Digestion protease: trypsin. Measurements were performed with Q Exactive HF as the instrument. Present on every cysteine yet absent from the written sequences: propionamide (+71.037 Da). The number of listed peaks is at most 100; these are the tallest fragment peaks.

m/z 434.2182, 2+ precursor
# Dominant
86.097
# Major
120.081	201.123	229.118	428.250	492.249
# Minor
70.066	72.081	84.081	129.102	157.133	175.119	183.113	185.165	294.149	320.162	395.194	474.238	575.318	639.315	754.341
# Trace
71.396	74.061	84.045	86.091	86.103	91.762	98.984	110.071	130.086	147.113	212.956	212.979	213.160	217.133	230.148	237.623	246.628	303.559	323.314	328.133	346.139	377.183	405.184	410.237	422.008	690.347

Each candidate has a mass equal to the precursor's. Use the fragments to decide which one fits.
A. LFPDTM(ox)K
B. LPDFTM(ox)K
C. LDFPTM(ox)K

C fits best. Matched b and y ion counts: 4 for A, 4 for B and 9 for C.

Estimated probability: 99%
Peak identities: 70.066 is P immonium, 74.061 is T immonium, 84.081 is K-NH3 immonium, 86.097 is L/I immonium, 120.081 is F immonium, 129.102 is y1-H2O, 130.086 is y1-NH3, 147.113 is y1, 201.123 is a2, 229.118 is b2, 230.148 is y2-CH4SO, 237.623 is y4-H2O^2, 246.628 is y4^2, 294.149 is y2, 320.162 is y5^2, 377.183 is y3-H2O, 395.194 is y3, 428.250 is y4-CH4SO, 474.238 is y4-H2O, 492.249 is y4, 575.318 is y5-CH4SO, 639.315 is y5, 690.347 is y6-CH4SO, 754.341 is y6